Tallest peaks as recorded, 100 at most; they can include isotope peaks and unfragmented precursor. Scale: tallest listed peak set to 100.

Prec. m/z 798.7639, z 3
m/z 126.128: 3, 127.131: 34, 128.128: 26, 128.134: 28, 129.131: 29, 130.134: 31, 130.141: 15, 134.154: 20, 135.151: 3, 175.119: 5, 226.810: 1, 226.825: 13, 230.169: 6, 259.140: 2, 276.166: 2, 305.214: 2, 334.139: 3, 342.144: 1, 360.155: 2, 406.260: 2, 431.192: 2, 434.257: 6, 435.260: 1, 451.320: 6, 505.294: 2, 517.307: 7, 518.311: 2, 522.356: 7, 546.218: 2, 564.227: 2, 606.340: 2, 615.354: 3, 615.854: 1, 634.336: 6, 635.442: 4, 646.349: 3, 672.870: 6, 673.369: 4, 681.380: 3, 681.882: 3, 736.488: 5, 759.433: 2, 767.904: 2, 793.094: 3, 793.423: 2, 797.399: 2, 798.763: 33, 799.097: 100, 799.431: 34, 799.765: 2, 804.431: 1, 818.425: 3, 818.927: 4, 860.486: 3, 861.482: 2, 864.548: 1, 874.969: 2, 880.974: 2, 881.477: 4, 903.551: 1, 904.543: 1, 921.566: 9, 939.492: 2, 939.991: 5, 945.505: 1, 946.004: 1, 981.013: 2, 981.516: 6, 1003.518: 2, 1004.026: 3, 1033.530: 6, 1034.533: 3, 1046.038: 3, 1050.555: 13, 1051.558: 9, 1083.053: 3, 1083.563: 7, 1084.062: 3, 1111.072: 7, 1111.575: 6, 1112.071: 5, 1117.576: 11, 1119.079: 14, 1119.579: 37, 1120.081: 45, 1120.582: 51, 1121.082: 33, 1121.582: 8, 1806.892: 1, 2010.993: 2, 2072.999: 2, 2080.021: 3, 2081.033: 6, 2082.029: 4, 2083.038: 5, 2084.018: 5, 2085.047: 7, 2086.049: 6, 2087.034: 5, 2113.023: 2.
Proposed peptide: [+304.2071]-EAEYK[+304.2071]DW[+3.9949]TIEQITR
Match probability: 90%
Modified residues: a TMTpro tag on the N-terminus, a TMTpro tag on K5 and oxidation to kynurenine on W7; Monoisotopic mass: 2393.2724 Da; Precursor mass error: -1.0 ppm; Cleavages seen: 12 of 13; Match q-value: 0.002; Measured neutral mass: 2393.270 Da
Fragment assignments:
y1	175.119
y2	276.166
y4	517.307
y5	646.349
y6	759.433
y7	860.486
y8	1050.555
y11++	880.974
y12++	945.505
y13++	981.013
b1	434.257
b2	505.294
b3	634.336
b5++	615.354
b6++	672.870
b7++	767.904
b8++	818.425
b9++	874.969
b10++	939.492
b11++	1003.518
y2-NH3	259.140
y8-NH3	1033.530
a1	406.260
a3	606.340
prec-NH3+++	793.094
prec+++	798.763
cleaved tag	305.214
reporter	126.128
reporter	127.131
reporter	128.128
reporter	128.134
reporter	129.131
reporter	130.134
reporter	130.141
reporter	134.154
reporter	135.151
b1 isotope	435.260
y4 isotope	518.311
b5++ isotope	615.854
b6++ isotope	673.369
prec-NH3+++ isotope	793.423
b8++ isotope	818.927
y7 isotope	861.482
y11++ isotope	881.477
y12++ isotope	946.004
b11++ isotope	1004.026
y8-NH3 isotope	1034.533
y8 isotope	1051.558

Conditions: Digestion was done with trypsin. Which instrument? Orbitrap Fusion Lumos.